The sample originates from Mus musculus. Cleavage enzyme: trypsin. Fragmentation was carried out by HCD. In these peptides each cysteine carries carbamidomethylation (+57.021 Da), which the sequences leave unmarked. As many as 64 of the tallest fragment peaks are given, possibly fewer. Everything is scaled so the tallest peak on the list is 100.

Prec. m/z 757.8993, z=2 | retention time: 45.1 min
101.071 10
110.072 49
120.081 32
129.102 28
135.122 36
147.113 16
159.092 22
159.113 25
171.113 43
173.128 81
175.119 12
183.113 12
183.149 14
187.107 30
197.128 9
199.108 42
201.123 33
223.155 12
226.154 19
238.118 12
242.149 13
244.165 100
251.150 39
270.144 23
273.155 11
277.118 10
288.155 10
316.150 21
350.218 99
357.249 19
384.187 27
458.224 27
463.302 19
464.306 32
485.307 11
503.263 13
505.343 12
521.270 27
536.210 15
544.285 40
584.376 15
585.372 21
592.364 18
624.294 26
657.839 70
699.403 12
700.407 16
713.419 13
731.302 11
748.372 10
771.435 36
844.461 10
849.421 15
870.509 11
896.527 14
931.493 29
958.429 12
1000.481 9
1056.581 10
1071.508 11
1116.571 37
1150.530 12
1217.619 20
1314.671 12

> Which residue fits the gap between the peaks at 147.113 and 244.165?
The two peaks differ by 97.052; this matches proline (P), residue mass 97.053.

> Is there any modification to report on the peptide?
No modifications to list.

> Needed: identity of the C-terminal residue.
It is lysine (K).

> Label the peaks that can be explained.
Q immonium = 101.071; y1-H2O = 129.102; y1 = 147.113; a2 = 173.128; b2-H2O = 183.113; b2 = 201.123; y2-H2O = 226.154; y2 = 244.165; y3 = 357.249; int PTGQ = 384.187; y4 = 485.307; y9-H2O 2+ = 521.270; y5 = 584.376; y12 2+ = 657.839; y6 = 713.419; y7 = 844.461; y8 = 931.493; y10 = 1116.571; y11 = 1217.619; y12 = 1314.671

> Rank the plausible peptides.
SLPTGQSMEVQLPK
Confidence: 0.99
Alternatives: none found

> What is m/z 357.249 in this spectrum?
Assignment for m/z 357.249: y3, i.e. the last 3 residues (LPK), charge 1+.